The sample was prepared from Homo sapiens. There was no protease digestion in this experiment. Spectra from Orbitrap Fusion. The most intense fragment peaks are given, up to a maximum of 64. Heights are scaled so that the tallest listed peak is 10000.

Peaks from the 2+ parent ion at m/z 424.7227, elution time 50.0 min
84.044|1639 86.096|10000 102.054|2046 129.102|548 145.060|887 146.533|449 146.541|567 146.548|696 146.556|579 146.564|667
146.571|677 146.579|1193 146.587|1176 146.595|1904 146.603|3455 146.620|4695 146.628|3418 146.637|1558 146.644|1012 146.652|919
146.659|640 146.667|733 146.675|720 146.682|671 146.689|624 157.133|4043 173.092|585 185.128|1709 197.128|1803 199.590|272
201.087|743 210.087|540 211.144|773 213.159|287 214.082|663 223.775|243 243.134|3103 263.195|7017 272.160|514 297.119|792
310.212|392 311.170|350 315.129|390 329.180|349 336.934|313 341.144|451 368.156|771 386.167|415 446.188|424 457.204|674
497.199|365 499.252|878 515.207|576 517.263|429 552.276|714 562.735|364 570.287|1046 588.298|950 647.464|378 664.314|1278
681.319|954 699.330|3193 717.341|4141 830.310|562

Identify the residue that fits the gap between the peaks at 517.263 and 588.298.
The gap amounts to 71.035; the matching residue is alanine (A) at residue mass 71.037.

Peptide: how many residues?
Residues: 9.

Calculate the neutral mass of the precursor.
847.431 Da = 2 × (m/z − 1.00728).

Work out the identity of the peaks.
84.044 is imm E-18 | 86.096 is imm L/I | 102.054 is imm E | 157.133 is a2 | 185.128 is b2 | 243.134 is y2-18 | 272.160 is b3 | 311.170 is b4-18 | 329.180 is b4 | 499.252 is b6-18 | 517.263 is b6 | 570.287 is b7-18 | 588.298 is b7 | 664.314 is y7 | 699.330 is b8-18 | 717.341 is b8

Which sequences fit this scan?
ALSGSTAEL 99%

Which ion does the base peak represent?
The annotation at m/z 86.096 is imm L/I, which stands for the immonium ion of leucine or isoleucine.

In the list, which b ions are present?
b2, b3, b4, b6, b7 and b8.

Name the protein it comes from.
Nesprin-2 (SYNE2, Q8WXH0), residues 1742 to 1750.